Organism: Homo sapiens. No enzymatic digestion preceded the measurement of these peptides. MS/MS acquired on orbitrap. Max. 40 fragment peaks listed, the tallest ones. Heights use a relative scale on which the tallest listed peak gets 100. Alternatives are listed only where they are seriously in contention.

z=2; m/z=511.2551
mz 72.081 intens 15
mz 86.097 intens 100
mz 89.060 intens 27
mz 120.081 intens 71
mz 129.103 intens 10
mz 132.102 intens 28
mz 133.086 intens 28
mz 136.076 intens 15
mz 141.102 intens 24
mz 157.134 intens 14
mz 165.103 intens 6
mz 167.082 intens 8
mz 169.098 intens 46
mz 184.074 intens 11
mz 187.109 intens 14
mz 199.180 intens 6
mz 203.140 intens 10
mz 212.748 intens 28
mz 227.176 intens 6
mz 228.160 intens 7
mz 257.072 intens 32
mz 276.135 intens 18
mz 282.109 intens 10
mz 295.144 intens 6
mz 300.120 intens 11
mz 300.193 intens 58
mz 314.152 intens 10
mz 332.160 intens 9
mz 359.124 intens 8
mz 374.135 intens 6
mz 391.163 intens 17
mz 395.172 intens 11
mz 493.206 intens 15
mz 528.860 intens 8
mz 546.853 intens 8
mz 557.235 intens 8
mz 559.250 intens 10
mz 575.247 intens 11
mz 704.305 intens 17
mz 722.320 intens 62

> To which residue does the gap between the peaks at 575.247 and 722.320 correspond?
That is a gap of 147.073, so it matches phenylalanine (F) (residue mass 147.068).

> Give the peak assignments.
132.10 is y1 +I, 203.14 is y2 +A, 300.19 is y3 +P, 276.14 is b2 +FQ, 391.16 is b3 +D, 575.25 is b5 +PS, 722.32 is b6 +F, 374.14 is b3-NH3, 557.24 is b5-H2O, 704.31 is b6-H2O, 141.10 is internal PA-CO, 169.10 is internal PA, 282.11 is internal DPS-H2O, 300.12 is internal DPS, 314.15 is internal PSF-H2O, 332.16 is internal PSF, 86.10 is L/I immonium, 120.08 is F immonium

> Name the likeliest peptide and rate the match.
FQDPSFPAI
Reliability: 99%

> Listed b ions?
b2, b3, b5 and b6.